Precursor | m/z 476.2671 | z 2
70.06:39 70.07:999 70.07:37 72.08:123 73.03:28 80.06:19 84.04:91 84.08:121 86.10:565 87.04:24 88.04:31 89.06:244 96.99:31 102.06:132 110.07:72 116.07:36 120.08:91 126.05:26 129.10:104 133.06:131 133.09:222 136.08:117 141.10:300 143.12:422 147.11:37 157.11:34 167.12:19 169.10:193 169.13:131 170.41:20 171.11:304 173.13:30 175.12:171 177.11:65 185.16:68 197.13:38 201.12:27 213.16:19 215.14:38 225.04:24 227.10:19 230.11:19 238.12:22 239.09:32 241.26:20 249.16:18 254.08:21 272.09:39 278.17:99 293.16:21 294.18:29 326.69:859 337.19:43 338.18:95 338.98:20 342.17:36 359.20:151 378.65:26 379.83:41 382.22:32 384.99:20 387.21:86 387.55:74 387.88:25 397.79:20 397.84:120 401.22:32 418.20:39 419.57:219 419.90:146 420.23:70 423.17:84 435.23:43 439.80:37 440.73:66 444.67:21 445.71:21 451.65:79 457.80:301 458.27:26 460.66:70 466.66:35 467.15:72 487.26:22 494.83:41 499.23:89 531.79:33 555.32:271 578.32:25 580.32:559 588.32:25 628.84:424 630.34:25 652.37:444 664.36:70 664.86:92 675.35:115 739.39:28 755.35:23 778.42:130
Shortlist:
- GLEPPVPSR (high, 98%)
Formula: C42H70N12O13 | Intensity explained: 45% | Bond coverage: 6 of 8 | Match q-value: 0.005 | Organism: Mus musculus | Order not shown by the fragments: G1-L2, P7-S8
Fragment ions: 70.07 = Imm-P, 72.08 = Imm-V, 84.04 = Imm-E-H2O, 86.10 = Imm-L/I, 102.06 = Imm-E, 143.12 = a2, 157.11 = y1-H2O, 169.13 = int. PV-CO, 171.11 = b2, 175.12 = y1, 197.13 = int. PV, 227.10 = int. EP, 278.17 = y5++, 294.18 = int. PPV, 326.69 = y6++, 342.17 = y3-NH3, 359.20 = y3, 458.27 = y4, 555.32 = y5, 652.37 = y6

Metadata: Material from Mus musculus was analysed. Sample details: medium: heavy lysine (13C6-lysine) diet. Proteolysis was carried out with trypsin. These are HCD spectra acquired on Q Exactive.